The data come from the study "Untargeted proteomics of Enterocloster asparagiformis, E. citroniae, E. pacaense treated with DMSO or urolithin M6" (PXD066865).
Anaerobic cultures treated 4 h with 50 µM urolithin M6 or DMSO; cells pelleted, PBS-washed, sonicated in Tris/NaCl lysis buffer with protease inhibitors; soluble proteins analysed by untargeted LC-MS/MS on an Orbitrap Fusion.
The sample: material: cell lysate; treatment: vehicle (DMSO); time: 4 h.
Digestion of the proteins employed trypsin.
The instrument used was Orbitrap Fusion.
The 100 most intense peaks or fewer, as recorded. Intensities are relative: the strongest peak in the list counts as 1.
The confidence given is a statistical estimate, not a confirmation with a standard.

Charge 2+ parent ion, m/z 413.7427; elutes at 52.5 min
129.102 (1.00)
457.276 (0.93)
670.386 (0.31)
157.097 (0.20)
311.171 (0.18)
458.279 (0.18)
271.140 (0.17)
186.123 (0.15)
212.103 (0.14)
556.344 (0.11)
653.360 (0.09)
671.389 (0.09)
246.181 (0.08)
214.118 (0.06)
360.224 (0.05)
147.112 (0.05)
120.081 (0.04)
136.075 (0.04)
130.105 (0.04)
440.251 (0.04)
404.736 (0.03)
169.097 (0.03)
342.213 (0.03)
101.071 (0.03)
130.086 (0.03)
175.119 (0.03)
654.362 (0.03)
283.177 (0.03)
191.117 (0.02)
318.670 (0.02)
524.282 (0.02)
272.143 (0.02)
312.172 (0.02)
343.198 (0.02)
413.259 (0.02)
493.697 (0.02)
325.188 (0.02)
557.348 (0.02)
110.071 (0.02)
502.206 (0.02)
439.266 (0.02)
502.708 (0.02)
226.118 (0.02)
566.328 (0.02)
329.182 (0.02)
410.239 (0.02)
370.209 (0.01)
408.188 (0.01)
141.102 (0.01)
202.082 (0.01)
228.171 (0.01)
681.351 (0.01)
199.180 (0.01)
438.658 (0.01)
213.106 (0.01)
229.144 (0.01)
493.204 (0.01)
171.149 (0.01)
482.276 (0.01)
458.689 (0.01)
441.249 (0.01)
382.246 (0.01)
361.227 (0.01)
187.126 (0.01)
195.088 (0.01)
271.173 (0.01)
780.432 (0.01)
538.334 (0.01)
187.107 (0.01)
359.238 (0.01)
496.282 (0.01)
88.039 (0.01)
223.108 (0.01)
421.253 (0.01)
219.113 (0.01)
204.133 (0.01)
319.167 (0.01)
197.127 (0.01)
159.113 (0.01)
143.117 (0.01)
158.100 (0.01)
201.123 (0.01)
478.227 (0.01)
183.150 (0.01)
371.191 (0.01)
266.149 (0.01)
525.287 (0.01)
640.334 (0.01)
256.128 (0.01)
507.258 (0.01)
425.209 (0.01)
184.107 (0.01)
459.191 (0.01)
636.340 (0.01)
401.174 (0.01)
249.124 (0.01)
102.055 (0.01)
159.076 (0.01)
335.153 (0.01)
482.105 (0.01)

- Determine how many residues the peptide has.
  The peptide is 8 residues long.

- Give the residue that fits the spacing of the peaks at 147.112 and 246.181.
  The gap equals 99.069 and corresponds to valine (V), which has a residue mass of 99.068.

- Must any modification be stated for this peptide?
  No, nothing to report.

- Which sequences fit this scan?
  GVNVPNVK - 99%

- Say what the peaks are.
  129.102 a(2), 457.276 y(4), 670.386 y(6), 157.097 b(2), 311.171 internal-NVP, 458.279 y(4) 13C, 271.140 b(3), 186.123 internal-VN-CO, 212.103 internal-PN, 556.344 y(5), 653.360 y(6)-NH3, 671.389 y(6) 13C, 246.181 y(2), 214.118 internal-VN, 360.224 y(3), 147.112 y(1), 130.105 a(2) 13C, 440.251 y(4)-NH3, 404.736 precursor-H2O(2+), 342.213 y(3)-H2O, 130.086 y(1)-NH3, 654.362 y(6)-NH3 13C, 272.143 b(3) 13C, 312.172 internal-NVP 13C, 343.198 y(3)-NH3, 557.348 y(5) 13C, 439.266 y(4)-H2O, 410.239 internal-VNVP, 370.209 b(4), 228.171 y(2)-H2O, 213.106 internal-PN 13C, 229.144 y(4)(2+), 361.227 y(3) 13C, 187.126 internal-VN-CO 13C, 197.127 internal-VP, 158.100 b(2) 13C, 184.107 internal-PN-CO